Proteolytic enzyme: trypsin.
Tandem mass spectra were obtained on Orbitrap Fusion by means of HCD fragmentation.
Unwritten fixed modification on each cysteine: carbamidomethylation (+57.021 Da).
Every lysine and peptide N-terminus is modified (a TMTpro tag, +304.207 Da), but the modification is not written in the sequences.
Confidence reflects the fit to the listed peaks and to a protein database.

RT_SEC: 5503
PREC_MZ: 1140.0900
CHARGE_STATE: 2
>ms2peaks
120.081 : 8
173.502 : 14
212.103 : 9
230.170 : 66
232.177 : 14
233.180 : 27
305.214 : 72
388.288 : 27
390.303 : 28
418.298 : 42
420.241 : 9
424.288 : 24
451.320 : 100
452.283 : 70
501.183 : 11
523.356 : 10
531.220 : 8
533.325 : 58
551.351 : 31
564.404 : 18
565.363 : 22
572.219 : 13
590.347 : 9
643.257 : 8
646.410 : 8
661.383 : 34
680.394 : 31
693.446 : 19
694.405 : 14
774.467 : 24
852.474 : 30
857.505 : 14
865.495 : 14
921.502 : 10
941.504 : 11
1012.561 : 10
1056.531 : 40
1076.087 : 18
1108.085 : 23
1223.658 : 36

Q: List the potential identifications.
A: FVEFNDPNFGDELK
Certainty: firm, 99%
Runners-up: none in contention

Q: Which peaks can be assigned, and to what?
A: y1 (451.320) | whole tag (305.214) | b1 (452.283) | b6 (1056.531) | y8 (1223.658) | b2 (551.351) | b3 (680.394) | a1 (424.288) | y3 (693.446) | y2 (564.404) | y5 (865.495) | b5 (941.504) | y6 (1012.561) | a2 (523.356) | int(PN) (212.103) | int(PNFGD) (531.220) | F immonium (120.081)
Another precursor seems to contribute: IDQLM[Oxidation]IEM[Oxidation]DGTENK, 2+, precursor 1139.08. Ions: b2 (533.325) | y2 (565.363) | b3 (661.383) | y3 (694.405) | b4 (774.467) | y5 (852.474) | b5 (921.502)